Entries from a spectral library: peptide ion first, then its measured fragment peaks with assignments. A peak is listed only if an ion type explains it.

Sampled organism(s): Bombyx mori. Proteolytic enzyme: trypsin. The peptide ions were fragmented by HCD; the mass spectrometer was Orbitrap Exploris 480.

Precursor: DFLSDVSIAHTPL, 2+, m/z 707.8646
Masse 173.1283 Int. 50 LS-CO internal;
Masse 201.1242 Int. 67 LS internal;
Masse 209.1041 Int. 67 AH internal;
Masse 229.1550 Int. 183 y2;
Masse 235.1083 Int. 999 a2;
Masse 239.1149 Int. 167 HT internal;
Masse 263.1033 Int. 647 b2;
Masse 310.1519 Int. 143 AHT internal;
Masse 316.1508 Int. 59 LSD internal;
Masse 330.2056 Int. 46 y3;
Masse 376.1873 Int. 133 b3;
Masse 409.2235 Int. 49 SIAH internal;
Masse 423.2334 Int. 48 IAHT internal;
Masse 449.2529 Int. 97 y4-H2O;
Masse 467.2632 Int. 54 y4;
Masse 520.2883 Int. 64 y5-H2O;
Masse 538.2999 Int. 44 y5;
Masse 720.4044 Int. 66 y7-H2O;
Masse 738.4182 Int. 59 y7;
Masse 934.4966 Int. 45 y9-H2O;
Masse 1021.5386 Int. 97 y10-H2O;
Masse 1039.5461 Int. 107 y10
How sure: 0.99

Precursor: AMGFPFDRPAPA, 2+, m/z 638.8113
Masse 169.0975 Int. 159 y2-H2O;
Masse 175.0904 Int. 374 a2;
Masse 187.1084 Int. 241 y2;
Masse 203.0856 Int. 330 b2;
Masse 260.1069 Int. 364 b3;
Masse 266.1506 Int. 99 PAP internal;
Masse 435.7288 Int. 110 y8 2+;
Masse 511.3013 Int. 95 y5;
Masse 516.2562 Int. 89 PFDR internal;
Masse 626.3267 Int. 70 y6;
Masse 773.3970 Int. 167 y7;
Masse 870.4502 Int. 999 y8;
Masse 1074.5377 Int. 194 y10
How sure: 0.99